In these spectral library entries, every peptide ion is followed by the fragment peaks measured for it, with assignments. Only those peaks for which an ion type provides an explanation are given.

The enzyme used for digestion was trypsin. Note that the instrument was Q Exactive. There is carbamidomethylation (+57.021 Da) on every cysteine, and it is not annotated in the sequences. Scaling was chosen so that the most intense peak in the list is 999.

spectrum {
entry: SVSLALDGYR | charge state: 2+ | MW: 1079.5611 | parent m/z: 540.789
[112.09, 21][imm(R-NH3)]  [136.08, 159][imm(Y)]  [157.13, 42][int. LA-CO]  [158.09, 99][y1-NH3+]
[159.11, 999][a2+]  [169.10, 15][b2-H2O+]  [173.13, 276][int. SL-CO]  [175.12, 177][y1+]
[185.13, 40][int. LA]  [187.11, 272][b2+]  [201.12, 168][int. SL]  [256.13, 153][b3-H2O+]
[272.16, 84][int. SLA]  [274.14, 80][b3+]  [300.16, 23][int. ALD]  [321.16, 12][y2-NH3+]
[371.23, 20][int. VSLA]  [378.18, 16][y3-NH3+]  [395.20, 508][y3+]  [493.20, 33][y4-NH3+]
[510.23, 102][y4+]  [623.31, 200][y5+]  [694.35, 427][y6+]  [807.43, 160][y7+]
[894.47, 679][y8+]
}
Conf.: firm

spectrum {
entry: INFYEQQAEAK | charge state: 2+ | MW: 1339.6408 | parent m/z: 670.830
[101.07, 245][imm(Q)]  [102.06, 96][imm(E)]  [120.08, 722][imm(F)]  [129.10, 829][y1-H2O+]
[130.09, 222][y1-NH3+]  [136.08, 742][imm(Y)]  [147.11, 392][y1+]  [200.10, 56][int. QA]
[200.14, 233][a2+]  [201.09, 138][int. AE]  [211.11, 315][b2-NH3+]  [218.15, 366][y2+]
[228.13, 999][b2+]  [257.12, 79][int. QQ]  [283.14, 262][int. FY-CO]  [293.11, 104][int. YE]
[311.14, 304][int. FY]  [329.15, 54][int. QAE]  [329.18, 80][y3-H2O+]  [347.19, 75][y3+]
[375.20, 115][b3+]  [418.23, 228][y4+]  [457.20, 54][int. EQQA]  [529.26, 57][y5-NH3+]
[546.29, 82][y5+]  [657.32, 104][y6-NH3+]  [674.35, 96][y6+]  [785.38, 59][y7-H2O+]
[803.39, 396][y7+]  [966.45, 193][y8+]
}
Conf.: firm

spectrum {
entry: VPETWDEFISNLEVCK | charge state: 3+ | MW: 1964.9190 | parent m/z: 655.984
[120.08, 999][imm(F)]  [129.10, 270][y1-H2O+]  [130.09, 124][y1-NH3+]  [133.04, 43][imm(C(cam))]
[147.11, 168][y1+]  [159.09, 266][imm(W)]  [169.13, 35][a2+]  [183.11, 43][int. IS-H2O]
[197.13, 70][b2+]  [200.14, 48][int. NL-CO]  [201.12, 56][int. IS]  [202.08, 108][int. SN]
[227.10, 108][int. PE]  [228.13, 53][int. NL]  [243.13, 62][int. LE]  [259.12, 121][y4-H2O++]
[260.11, 32][int. VC]  [289.13, 55][y2-H2O+]  [307.14, 374][y2+]  [310.14, 49][int. PET-H2O]
[315.17, 52][int. ISN]  [328.15, 68][int. PET]  [406.21, 155][y3+]  [535.25, 64][y4+]
[629.26, 62][int. PETWD]  [648.34, 56][y5+]  [728.32, 49][b6+]  [849.41, 87][y7+]
[857.36, 145][b7+]
}
Conf.: firm

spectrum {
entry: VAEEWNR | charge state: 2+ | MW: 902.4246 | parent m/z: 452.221
[102.06, 212][imm(E)]  [112.09, 126][imm(R-NH3)]  [143.12, 662][a2+]  [158.09, 206][y1-NH3+]
[171.11, 368][b2+]  [173.09, 145][int. AE-CO]  [175.12, 999][y1+]  [201.09, 125][int. AE]
[272.14, 171][y2-NH3+]  [289.16, 125][y2+]  [330.13, 51][int. AEE]  [458.22, 37][y3-NH3+]
[475.24, 467][y3+]  [586.28, 44][y4-H2O+]  [604.29, 500][y4+]  [715.32, 213][y5-H2O+]
[733.33, 780][y5+]  [804.37, 786][y6+]
}
Conf.: firm

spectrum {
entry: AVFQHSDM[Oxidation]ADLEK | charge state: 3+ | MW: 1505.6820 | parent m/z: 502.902
[110.07, 327][imm(H)]  [120.08, 999][imm(F)]  [129.10, 171][y1-H2O+]  [130.09, 169][y1-NH3+]
[143.12, 795][a2+]  [147.11, 192][y1+]  [171.11, 107][b2+]  [258.15, 145][y2-H2O+]
[276.16, 40][y2+]  [389.24, 73][y3+]  [413.19, 90][int. FQH]  [658.34, 29][y6-CH4SO+]
[837.37, 20][y7+]  [860.40, 152][y8-CH4SO+]  [924.39, 78][y8+]  [997.47, 260][y9-CH4SO+]
[1061.45, 167][y9+]  [1172.48, 43][y10-NH3+]
}
Conf.: firm